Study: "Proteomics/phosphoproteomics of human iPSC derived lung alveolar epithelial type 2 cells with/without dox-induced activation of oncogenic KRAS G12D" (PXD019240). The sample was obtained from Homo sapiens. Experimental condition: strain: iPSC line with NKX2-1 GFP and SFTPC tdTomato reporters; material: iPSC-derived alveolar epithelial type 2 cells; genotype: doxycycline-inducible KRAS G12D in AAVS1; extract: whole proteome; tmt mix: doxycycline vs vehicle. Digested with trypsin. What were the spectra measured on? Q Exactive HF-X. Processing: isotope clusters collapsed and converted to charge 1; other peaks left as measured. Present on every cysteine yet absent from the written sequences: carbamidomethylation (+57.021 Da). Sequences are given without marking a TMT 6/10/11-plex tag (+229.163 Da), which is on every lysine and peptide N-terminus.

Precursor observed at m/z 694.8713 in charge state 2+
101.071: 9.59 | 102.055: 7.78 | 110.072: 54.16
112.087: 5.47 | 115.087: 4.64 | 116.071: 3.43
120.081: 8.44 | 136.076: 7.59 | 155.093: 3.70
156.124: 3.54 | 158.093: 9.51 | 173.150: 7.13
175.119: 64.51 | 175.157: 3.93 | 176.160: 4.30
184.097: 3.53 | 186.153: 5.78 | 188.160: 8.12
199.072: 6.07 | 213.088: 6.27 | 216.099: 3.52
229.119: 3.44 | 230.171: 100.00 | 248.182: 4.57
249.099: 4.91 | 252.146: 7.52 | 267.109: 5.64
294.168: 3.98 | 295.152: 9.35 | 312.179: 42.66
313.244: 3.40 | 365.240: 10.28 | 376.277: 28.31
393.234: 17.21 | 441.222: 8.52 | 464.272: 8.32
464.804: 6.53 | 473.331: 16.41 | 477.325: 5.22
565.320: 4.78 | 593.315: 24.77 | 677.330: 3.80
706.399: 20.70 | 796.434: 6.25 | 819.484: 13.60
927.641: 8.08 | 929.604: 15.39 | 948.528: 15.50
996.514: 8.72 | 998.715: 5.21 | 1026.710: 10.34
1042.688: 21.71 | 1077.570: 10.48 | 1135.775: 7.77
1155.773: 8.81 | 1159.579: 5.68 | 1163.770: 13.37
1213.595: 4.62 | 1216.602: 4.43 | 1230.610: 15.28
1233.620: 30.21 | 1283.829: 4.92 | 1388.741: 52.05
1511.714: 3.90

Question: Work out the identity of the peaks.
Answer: 175.119 (y1 +R), 312.179 (y2 +H), 441.222 (y3 +E), 796.434 (y6 +LLE), 996.514 (y8 +AE), 393.234 (b1 +Y), 464.272 (b2 +A), 593.315 (b3 +E), 706.399 (b4 +L), 819.484 (b5 +L), 948.528 (b6 +E), 1077.570 (b7 +E), 158.093 (y1-NH3), 294.168 (y2-H2O), 295.152 (y2-NH3), 365.240 (a1), 565.320 (a3), 1388.741 (prec), 249.099 (EH-H2O internal), 267.109 (EH internal), 102.055 (imm(E)), 110.072 (imm(H)), 112.087 (imm(R-NH3)), 136.076 (imm(Y)), 230.171 (cleaved tag)

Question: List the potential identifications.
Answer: YAELLEEHR, confident, 99%